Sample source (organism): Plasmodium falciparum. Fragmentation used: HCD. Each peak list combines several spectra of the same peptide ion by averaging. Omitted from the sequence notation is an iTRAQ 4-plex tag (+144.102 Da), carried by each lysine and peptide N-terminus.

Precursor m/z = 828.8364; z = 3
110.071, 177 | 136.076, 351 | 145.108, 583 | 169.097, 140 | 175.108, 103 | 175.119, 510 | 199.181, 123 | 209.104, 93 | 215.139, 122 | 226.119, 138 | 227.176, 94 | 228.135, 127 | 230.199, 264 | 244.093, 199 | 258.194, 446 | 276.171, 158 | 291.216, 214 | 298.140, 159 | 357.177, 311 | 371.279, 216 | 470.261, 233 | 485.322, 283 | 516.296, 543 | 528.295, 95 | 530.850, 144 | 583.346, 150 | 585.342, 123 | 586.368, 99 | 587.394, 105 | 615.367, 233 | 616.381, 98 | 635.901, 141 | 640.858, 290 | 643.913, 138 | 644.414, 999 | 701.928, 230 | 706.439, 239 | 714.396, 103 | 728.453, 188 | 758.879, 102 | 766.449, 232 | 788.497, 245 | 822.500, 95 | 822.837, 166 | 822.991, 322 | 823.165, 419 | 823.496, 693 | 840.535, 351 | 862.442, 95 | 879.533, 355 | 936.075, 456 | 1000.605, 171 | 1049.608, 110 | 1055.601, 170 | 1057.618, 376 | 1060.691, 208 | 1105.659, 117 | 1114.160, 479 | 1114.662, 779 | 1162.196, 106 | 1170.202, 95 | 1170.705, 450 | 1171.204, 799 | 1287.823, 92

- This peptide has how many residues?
  Peptide length = 17 residues.

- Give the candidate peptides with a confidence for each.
  LLNELLIEDNIKKPLMR (confidence 0.99)

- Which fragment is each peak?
  644.414 y8++, 1114.662 y16++ isotope, 823.496 parent-NH3+++ isotope, 145.108 intact tag, 516.296 y4+, 175.119 y1+, 1114.160 y16++, 936.075 y13++, 258.194 b1+, 823.165 parent-NH3+++, 1057.618 y15++, 879.533 y12++, 840.535 b6+, 822.991 y11++, 357.177 internal-LNE, 485.322 b3+, 230.199 a1+, 788.497 y5+, 615.367 internal-DNIK, 470.261 internal-LNEL, 766.449 y10++, 701.928 y9++, 371.279 b2+, 1060.691 y6+, 244.093 internal-NE, 1000.605 y14++, 822.837 parent-H2O+++, 530.850 y6++, 635.901 y8-NH3++, 228.135 internal-LN, 199.181 internal-LL-CO, 587.394 y7++, 227.176 internal-LL, 1287.823 y8+

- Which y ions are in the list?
  y1, y4, y5, y6, y7, y8, y9, y10, y11, y12, y13, y14, y15 and y16.

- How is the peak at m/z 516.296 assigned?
  m/z 516.296: y4+, the last 4 residues (PLMR), charge 1+.